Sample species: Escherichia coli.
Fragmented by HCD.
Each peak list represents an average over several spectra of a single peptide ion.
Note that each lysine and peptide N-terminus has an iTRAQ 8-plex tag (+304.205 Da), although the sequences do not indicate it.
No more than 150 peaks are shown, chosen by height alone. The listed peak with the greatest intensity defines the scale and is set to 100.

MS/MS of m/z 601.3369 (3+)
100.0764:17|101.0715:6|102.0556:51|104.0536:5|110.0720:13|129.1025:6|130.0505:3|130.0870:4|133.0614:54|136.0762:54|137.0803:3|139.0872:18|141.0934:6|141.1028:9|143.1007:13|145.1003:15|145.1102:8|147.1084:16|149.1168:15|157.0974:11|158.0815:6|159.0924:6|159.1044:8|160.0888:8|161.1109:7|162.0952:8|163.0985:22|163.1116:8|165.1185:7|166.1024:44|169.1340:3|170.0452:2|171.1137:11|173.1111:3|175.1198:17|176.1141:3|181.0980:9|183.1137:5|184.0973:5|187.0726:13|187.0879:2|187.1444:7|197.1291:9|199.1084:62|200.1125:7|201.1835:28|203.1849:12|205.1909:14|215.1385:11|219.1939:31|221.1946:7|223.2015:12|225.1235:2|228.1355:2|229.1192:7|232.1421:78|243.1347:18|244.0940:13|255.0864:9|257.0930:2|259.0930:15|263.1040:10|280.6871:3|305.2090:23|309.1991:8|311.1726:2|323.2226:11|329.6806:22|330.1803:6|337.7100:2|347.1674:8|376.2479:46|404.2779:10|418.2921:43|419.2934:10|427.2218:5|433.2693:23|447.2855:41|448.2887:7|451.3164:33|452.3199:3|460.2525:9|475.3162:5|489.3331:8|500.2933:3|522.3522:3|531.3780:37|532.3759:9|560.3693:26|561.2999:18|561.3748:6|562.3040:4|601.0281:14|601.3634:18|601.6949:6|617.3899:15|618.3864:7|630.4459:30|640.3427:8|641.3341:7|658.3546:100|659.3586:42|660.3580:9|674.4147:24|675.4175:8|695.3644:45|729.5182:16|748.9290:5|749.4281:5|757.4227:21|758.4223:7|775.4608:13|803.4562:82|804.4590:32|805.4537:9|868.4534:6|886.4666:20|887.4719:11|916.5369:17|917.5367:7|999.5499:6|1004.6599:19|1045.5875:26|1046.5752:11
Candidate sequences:
1) AALGGEIEVPTLDGR (99%)
Calculated monoisotopic mass: 1800.9888 Da
Explained intensity: 44%
Bonds covered: 14 of 14
Protein: Chaperone protein DnaJ (dnaJ, P08622)
Order not fixed by the main ion series: none
Marked peaks: y6 = 658.3546, b6 = 803.4562, y2 = 232.1421, imm. E = 102.0556, b1 = 376.2479, y6 13C = 659.3586, b2 = 447.2855, b6 13C = 804.4590, b3 = 560.3693, b8 = 1045.5875, b5 = 674.4147, intact tag = 305.2090, y6^2+ = 329.6806, y7 = 757.4227, y8 = 886.4666, y5 = 561.2999, b7 = 916.5369, y1 = 175.1198, b4 = 617.3899, a6 = 775.4608, internal GGE = 244.0940, y8 13C = 887.4719, b8 13C = 1046.5752, y4 = 460.2525, b6 13C2 = 805.4537, y6 13C2 = 660.3580, y6-H2O = 640.3427, y3 = 347.1674, b5 13C = 675.4175, b2 13C = 448.2887, b4 13C = 618.3864, b7 13C = 917.5367, y7 13C = 758.4223, y6-NH3 = 641.3341, y6^2+ 13C = 330.1803, y9 = 999.5499, y8-H2O = 868.4534, b3 13C = 561.3748, internal EVPT = 427.2218, y5 13C = 562.3040, internal LGG = 228.1355